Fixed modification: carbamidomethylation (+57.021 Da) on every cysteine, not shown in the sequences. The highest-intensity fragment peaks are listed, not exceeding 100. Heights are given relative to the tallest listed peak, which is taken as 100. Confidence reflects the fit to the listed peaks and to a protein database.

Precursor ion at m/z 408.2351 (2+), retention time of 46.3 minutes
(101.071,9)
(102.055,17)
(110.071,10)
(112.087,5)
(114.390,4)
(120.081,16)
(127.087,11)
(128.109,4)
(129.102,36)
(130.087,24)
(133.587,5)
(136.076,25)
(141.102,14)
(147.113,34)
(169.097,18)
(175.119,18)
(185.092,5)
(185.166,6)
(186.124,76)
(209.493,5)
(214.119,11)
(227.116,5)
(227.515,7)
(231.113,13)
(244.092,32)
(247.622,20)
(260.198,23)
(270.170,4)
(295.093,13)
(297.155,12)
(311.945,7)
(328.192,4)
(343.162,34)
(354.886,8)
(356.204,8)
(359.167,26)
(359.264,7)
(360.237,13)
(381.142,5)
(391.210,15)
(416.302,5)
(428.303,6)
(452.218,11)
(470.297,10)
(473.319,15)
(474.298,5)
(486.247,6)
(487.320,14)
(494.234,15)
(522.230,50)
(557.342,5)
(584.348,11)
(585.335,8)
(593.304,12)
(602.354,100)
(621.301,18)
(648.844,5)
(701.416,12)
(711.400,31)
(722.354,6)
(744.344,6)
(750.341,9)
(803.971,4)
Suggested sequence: NVDQVIK
How sure: 99%
Other possibilities: nothing close
PTMs: none; Explained intensity: 41%; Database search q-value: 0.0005; Source protein: Large ribosomal subunit protein mL60 (MRPL31, P14063); Position in protein: 37-43; Species: Saccharomyces cerevisiae; Observed mass: 814.456 Da; Residues whose order the peaks leave open: none
Fragment assignments: 101.071 -> immonium Q; 129.102 -> y1-18; 130.087 -> y1-17; 147.113 -> y1; 186.124 -> a2; 214.119 -> b2; 260.198 -> y2; 343.162 -> int VDQ; 359.264 -> y3; 470.297 -> y4-17; 487.320 -> y4; 584.348 -> y5-18; 602.354 -> y5; 701.416 -> y6

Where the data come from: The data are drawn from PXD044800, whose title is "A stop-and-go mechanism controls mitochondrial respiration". Derived from Saccharomyces cerevisiae. Mitochondria solubilised in digitonin for blue-native PAGE slices, or in Laemmli buffer for SDS-PAGE sections; in-gel tryptic digestion; nano-LC C18 reversed phase; Orbitrap Exploris 480, positive mode, data-dependent HCD MS/MS, label-free. Recorded for this sample: material: mitochondria. Cleavage enzyme: trypsin. MS instrument: Orbitrap Exploris 480.